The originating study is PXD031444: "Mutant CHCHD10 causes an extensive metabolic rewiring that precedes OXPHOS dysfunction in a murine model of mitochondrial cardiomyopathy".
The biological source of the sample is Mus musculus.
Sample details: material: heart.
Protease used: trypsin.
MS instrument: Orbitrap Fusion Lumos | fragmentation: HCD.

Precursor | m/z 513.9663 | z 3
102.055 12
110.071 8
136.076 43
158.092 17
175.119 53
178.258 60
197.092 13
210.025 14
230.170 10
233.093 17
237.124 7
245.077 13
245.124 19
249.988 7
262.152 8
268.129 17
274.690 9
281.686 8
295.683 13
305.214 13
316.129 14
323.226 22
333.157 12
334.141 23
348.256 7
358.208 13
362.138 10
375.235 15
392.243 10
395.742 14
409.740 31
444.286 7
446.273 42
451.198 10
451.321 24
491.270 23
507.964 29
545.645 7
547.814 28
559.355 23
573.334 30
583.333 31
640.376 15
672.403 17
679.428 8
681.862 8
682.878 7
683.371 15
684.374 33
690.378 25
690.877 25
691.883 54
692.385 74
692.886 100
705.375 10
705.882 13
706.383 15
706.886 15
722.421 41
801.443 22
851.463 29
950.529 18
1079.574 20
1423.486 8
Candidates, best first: {"[+304.2071]-REVEYIALSR": "99%"}
PTMs: a TMTpro tag on the N-terminus | Elemental formula: C62[13C]7H115N17[15N]2O20 | Theoretical neutral mass: 1538.8741 Da | Precursor mass error: +1.9 ppm | Matched intensity: 44% | Cleavages seen: 9 of 9 | Protein match: von Willebrand factor A domain-containing protein 8 (Vwa8, Q8CC88) | Position in protein: 128-137 | Organism: Mus musculus
Assignments:
| m/z | ion |
|---|---|
| 175.119 | y1 |
| 262.152 | y2 |
| 375.235 | y3 |
| 446.273 | y4 |
| 559.355 | y5 |
| 722.421 | y6 |
| 851.463 | y7 |
| 950.529 | y8 |
| 1079.574 | y9 |
| 295.683 | b2^2 |
| 409.740 | b4^2 |
| 491.270 | b5^2 |
| 547.814 | b6^2 |
| 583.333 | b7^2 |
| 158.092 | y1-NH3 |
| 245.124 | y2-NH3 |
| 358.208 | y3-NH3 |
| 573.334 | b2-NH3 |
| 672.403 | b3-NH3 |
| 801.443 | b4-NH3 |
| 507.964 | parent-H2O^3 |
| 102.055 | imm(E) |
| 136.076 | imm(Y) |
| 305.214 | cleaved tag |